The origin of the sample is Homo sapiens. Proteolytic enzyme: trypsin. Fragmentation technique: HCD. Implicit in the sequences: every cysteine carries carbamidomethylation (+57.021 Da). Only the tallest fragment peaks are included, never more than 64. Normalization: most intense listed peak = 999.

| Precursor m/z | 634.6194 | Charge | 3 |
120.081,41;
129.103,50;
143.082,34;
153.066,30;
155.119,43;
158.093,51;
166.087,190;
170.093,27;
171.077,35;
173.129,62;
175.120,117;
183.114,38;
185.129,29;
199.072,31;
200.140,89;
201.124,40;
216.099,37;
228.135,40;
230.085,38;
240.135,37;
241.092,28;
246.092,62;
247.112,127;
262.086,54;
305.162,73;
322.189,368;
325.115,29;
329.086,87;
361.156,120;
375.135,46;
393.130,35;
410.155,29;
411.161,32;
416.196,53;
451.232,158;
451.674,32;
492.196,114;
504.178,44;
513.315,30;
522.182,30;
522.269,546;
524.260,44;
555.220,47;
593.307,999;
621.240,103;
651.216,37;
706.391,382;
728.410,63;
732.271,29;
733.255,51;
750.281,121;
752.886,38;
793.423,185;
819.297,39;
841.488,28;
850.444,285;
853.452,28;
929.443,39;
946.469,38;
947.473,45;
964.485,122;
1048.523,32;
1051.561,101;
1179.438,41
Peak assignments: 175.12 y(1), 322.19 y(2), 451.23 y(3), 522.27 y(4), 593.31 y(5), 706.39 y(6), 793.42 y(7), 850.44 y(8), 964.49 y(9), 247.11 b(2), 361.16 b(3), 492.20 b(4), 621.24 b(5), 750.28 b(6), 158.09 y(1)-NH3, 305.16 y(2)-NH3, 946.47 y(9)-H2O, 183.11 b(2)-CH4SO, 732.27 b(6)-H2O, 733.26 b(6)-NH3, 819.30 b(7)-H2O, 1179.44 b(11)-NH3, 143.08 internal AA, 173.13 internal SL-CO, 185.13 internal LA, 201.12 internal SL, 216.10 internal TN, 246.09 internal NM, 262.09 internal M(ox)N, 375.14 internal NME, 393.13 internal M(ox)NM, 504.18 internal NMEE, 120.08 Imm-F, 947.47 y(9)-H2O isotope
Interpretation: VM(ox)NMEESTNGSLAAEFR
Chance of being right: 0.99
Modified residues: oxidation on M2 | Molecular formula: C77H124N22O30S2 | Calculated mass: 1900.8295 Da | Precursor mass error: +3.6 ppm | Intensity explained: 77% | From protein: Signal transducer and activator of transcription 1-alpha/beta (STAT1, P42224) | Order not shown by the fragments: V1-M2, S7-T8